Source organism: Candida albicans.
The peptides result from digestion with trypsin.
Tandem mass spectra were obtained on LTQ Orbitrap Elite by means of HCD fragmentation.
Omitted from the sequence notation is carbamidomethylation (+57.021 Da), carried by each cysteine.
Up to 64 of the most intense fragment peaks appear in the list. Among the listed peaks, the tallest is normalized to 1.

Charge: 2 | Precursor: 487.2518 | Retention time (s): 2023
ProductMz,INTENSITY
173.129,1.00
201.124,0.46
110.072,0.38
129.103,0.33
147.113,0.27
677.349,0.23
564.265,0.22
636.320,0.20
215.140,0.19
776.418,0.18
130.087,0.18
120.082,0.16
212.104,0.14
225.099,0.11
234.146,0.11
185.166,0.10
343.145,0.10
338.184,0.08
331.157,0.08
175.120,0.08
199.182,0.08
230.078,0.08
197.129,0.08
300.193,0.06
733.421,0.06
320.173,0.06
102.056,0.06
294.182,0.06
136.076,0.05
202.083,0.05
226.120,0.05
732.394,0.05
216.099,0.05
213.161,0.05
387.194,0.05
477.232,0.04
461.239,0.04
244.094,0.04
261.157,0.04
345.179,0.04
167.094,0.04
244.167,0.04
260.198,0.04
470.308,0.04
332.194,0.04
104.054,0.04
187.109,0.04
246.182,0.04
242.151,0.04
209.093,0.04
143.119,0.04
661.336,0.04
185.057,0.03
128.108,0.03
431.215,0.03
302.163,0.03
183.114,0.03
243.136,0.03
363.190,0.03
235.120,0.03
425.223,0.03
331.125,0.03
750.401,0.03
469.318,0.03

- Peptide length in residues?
  It contains 8 residues.

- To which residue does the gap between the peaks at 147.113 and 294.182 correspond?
  It works out to 147.069, which fits phenylalanine (F) (residue mass 147.068).

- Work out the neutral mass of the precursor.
  Evaluating 2 × (m/z − 1.00728) gives 972.489 Da.

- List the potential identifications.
  - ISHPNMFK, 99%

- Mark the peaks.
  147.113,y1
294.182,y2
425.223,y3
636.320,y5
387.194,y6^2
201.124,b2
338.184,b3
129.103,y1-H2O
130.087,y1-NH3
183.114,b2-H2O
320.173,b3-H2O
173.129,a2
212.104,internal-PN
225.099,internal-SH
235.120,internal-HP
343.145,internal-PNM
104.054,M immonium
110.072,H immonium
120.082,F immonium

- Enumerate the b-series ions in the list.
  b2 and b3.